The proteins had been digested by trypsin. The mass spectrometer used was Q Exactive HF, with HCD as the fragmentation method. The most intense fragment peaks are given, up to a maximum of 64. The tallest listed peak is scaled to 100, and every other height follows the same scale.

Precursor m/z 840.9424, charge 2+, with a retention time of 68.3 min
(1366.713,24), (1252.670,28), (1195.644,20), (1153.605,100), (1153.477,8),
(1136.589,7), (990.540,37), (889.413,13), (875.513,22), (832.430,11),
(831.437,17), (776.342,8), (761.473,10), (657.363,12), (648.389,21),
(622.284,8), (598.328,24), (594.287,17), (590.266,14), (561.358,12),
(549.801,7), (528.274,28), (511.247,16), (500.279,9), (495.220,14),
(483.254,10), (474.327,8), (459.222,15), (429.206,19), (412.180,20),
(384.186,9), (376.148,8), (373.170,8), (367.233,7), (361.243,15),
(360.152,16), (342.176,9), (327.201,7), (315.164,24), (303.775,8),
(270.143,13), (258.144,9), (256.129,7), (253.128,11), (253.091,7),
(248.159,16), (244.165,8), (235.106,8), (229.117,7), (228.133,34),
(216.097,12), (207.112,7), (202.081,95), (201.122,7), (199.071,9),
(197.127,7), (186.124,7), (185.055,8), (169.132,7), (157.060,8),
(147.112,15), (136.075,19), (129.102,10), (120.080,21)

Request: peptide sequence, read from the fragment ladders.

The 2+ precursor ion, m/z 840.9424, has neutral mass 1679.870 Da.

y series, read from the C-terminus, starting from water plus a proton (19.018):
y1 147.112: +128.094 = K
y2 248.159: +101.047 = T
y3 361.243: +113.084 = L/I
y4 474.327: +113.084 = L/I
y5 561.358: +87.031 = S
y6 648.389: +87.031 = S
y7 761.473: +113.084 = L/I
y8 875.513: +114.040 = N
y9 990.540: +115.027 = D
y10 1153.605: +163.065 = Y
y11 1252.670: +99.065 = V
y12 1366.713: +114.043 = N
What remains between the final y ion and the whole peptide (MH+)? 314.16 = a gap that could be K + W

b-ion ladder, read starting at the N-terminus, from a single proton (1.007):
b2 202.081: +201.074 = a gap that could be N + S
b3 315.164: +113.083 = L/I
b4 429.206: +114.042 = N
b5 528.274: +99.068 = V

Reading, N- to C-terminus: [201.074]LNVYDNLSSLLTK (unresolved stretches are given as masses). I and L are not distinguished.

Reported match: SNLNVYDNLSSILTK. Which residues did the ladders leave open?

SN accounts for the 201.074 gap (calc. 201.075).
Calculated mass 1679.873 Da; observed 1679.870 Da.

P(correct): 99%
Fragment assignments:
y1-H2O 129.102
immonium Y 136.075
y1 147.112
b2-NH3 185.055
internal-LS 201.122
b2 202.081
internal-NL 228.133
y2 248.159
b3 315.164
internal-LNV 327.201
internal-NLN 342.176
y3 361.243
b4-NH3 412.180
b4 429.206
y4 474.327
a5 500.279
b5-NH3 511.247
b5 528.274
y5 561.358
y6 648.389
y7 761.473
p-NH3^2+ 832.430
y8 875.513
y9 990.540
y10 1153.605
y11 1252.670
y12 1366.713